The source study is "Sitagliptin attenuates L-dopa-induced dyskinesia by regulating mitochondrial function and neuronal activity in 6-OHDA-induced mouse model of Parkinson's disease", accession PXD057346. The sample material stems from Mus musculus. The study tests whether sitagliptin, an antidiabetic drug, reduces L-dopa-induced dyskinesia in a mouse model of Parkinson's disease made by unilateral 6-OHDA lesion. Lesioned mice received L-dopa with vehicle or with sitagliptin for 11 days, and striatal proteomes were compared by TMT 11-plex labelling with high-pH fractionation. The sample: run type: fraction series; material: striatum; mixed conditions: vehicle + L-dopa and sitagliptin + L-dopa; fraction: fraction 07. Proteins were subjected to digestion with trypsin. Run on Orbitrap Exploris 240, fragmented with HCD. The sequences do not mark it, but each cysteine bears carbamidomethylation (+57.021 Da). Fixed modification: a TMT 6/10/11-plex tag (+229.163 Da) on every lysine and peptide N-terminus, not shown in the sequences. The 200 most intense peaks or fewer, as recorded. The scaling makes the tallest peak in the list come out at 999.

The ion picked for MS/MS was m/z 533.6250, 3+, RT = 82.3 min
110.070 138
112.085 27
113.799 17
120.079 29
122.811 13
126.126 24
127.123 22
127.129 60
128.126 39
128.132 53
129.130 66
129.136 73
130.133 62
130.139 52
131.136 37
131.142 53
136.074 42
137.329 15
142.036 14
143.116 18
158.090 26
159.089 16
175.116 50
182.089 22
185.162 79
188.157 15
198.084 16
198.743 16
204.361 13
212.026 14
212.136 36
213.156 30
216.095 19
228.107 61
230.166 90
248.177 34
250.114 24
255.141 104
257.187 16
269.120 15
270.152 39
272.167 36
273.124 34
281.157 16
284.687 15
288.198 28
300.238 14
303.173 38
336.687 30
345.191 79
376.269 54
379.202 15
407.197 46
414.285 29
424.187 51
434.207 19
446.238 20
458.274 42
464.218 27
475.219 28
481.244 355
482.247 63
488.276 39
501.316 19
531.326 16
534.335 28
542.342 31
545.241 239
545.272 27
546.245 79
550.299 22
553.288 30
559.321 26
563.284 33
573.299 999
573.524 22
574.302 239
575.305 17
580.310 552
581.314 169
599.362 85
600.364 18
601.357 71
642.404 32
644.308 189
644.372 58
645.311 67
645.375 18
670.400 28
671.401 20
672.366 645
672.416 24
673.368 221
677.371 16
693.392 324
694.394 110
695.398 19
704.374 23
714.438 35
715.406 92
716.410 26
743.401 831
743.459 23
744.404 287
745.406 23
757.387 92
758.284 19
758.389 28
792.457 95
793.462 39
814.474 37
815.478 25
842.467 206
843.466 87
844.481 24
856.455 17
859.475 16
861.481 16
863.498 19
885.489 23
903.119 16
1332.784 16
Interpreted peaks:
| m/z | ion |
|---|---|
| 175.116 | y1 +R |
| 272.167 | y2 +P |
| 545.241 | y5 +GS(-h2o)M(ox) |
| 273.124 | y5++ |
| 644.308 | y6 +V |
| 757.387 | y7 +L |
| 379.202 | y7++ |
| 856.455 | y8 +V |
| 345.191 | b1 +D |
| 458.274 | b2 +L |
| 573.299 | b3 +D |
| 672.366 | b4 +V |
| 743.401 | b5 +A |
| 842.467 | b6 +V |
| 158.090 | y1-NH3 |
| 255.141 | y2-NH3 |
| 481.244 | y5-CH4SO |
| 580.310 | y6-CH4SO |
| 693.392 | y7-CH4SO |
| 792.457 | y8-CH4SO |
| 863.498 | y9-CH4SO |
| 644.372 | a4 |
| 715.406 | a5 |
| 814.474 | a6 |
| 185.162 | int VL-CO |
| 213.156 | int VL |
| 112.085 | imm. R-NH3 |
| 230.166 | cleaved tag |
| 126.126 | tag reporter |
| 127.123 | tag reporter |
| 127.129 | tag reporter |
| 128.126 | tag reporter |
| 128.132 | tag reporter |
| 129.130 | tag reporter |
| 129.136 | tag reporter |
| 130.133 | tag reporter |
| 130.139 | tag reporter |
| 131.136 | tag reporter |
| 131.142 | tag reporter |
| 482.247 | y5-CH4SO M+1 |
| 546.245 | y5 M+1 |
| 574.302 | b3 M+1 |
| 575.305 | b3 M+2 |
| 581.314 | y6-CH4SO M+1 |
| 645.311 | y6 M+1 |
| 645.375 | a4 M+1 |
| 673.368 | b4 M+1 |
| 694.394 | y7-CH4SO M+1 |
| 695.398 | y7-CH4SO M+2 |
| 716.410 | a5 M+1 |
| 744.404 | b5 M+1 |
| 745.406 | b5 M+2 |
| 758.389 | y7 M+1 |
| 793.462 | y8-CH4SO M+1 |
| 815.478 | a6 M+1 |
| 843.466 | b6 M+1 |
Matches:
* DLDVAVLVGS(-h2o)M(ox)PR [90%]
Precursor mass error: -10.6 ppm | Intensity explained: 80% | Bond coverage: 10 of 12 | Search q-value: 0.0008 | Measured neutral mass: 1597.853 Da